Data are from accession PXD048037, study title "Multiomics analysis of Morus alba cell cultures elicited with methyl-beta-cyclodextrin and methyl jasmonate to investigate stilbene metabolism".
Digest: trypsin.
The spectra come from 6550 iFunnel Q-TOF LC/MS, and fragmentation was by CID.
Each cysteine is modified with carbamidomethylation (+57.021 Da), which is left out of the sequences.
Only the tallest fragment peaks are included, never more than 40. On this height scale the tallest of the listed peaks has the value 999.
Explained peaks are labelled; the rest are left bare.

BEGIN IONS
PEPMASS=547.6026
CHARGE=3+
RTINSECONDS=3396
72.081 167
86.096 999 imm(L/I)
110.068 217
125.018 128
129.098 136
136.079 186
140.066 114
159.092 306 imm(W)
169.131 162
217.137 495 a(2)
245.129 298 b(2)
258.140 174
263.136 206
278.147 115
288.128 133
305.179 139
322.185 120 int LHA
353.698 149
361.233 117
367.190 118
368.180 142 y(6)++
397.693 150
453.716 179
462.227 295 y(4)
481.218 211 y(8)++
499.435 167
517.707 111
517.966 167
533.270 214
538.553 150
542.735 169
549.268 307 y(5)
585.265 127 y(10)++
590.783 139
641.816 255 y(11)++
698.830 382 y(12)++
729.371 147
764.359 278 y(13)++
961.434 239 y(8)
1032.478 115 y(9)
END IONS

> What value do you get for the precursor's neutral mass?
Result 1639.786 Da; calc: (m/z − 1.00728) × 3.

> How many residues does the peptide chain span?
Residue count: 14.

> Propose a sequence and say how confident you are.
IMNLHAPEWSGETR
Est. probability: 99%
Other contenders: none

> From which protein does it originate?
DNA repair RAD52-like protein (L484_012654, W9SK35, Morus notabilis), residues 103 to 116.

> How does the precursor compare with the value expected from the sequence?
The calculated value is m/z 547.5998, and the resulting error is +5.0 ppm.

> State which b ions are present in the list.
b2.